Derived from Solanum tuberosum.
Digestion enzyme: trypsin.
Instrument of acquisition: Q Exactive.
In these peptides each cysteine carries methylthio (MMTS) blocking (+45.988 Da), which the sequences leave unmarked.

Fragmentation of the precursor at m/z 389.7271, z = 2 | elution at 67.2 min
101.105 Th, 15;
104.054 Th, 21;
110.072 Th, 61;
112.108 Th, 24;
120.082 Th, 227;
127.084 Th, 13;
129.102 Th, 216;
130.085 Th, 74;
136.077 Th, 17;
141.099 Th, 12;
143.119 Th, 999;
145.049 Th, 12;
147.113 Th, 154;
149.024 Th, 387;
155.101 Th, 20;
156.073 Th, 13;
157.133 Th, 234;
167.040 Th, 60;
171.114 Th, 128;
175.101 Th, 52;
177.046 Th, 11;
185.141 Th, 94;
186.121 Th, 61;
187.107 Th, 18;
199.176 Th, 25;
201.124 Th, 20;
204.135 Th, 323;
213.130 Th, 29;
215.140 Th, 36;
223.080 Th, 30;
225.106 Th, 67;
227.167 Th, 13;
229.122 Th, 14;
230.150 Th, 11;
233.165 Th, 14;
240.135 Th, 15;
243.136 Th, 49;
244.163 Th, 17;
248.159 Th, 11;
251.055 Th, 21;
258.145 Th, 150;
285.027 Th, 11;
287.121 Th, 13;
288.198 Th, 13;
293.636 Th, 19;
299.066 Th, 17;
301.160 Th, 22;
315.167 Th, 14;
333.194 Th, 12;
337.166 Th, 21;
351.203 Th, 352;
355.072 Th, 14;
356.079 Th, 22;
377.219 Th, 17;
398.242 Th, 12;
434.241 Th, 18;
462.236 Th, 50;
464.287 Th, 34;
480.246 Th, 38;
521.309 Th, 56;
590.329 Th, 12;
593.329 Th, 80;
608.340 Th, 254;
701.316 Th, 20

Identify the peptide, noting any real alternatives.
GISGLFGK
Confidence in the match: 99%

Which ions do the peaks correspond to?
120.082 immonium F
129.102 y1-H2O
130.085 y1-NH3
143.119 a2
147.113 y1
171.114 b2
187.107 y2-NH3
201.124 int. IS
204.135 y2
230.150 a3
240.135 b3-H2O
258.145 b3
315.167 b4
333.194 y3-H2O
351.203 y3
464.287 y4
521.309 y5
590.329 y6-H2O
608.340 y6

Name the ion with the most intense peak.
Identity of m/z 143.119: a2 - the first 2 residues (GI), charge 1+, minus CO.

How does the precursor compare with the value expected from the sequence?
Since the calculated m/z is 389.7265, the error works out to +1.5 ppm.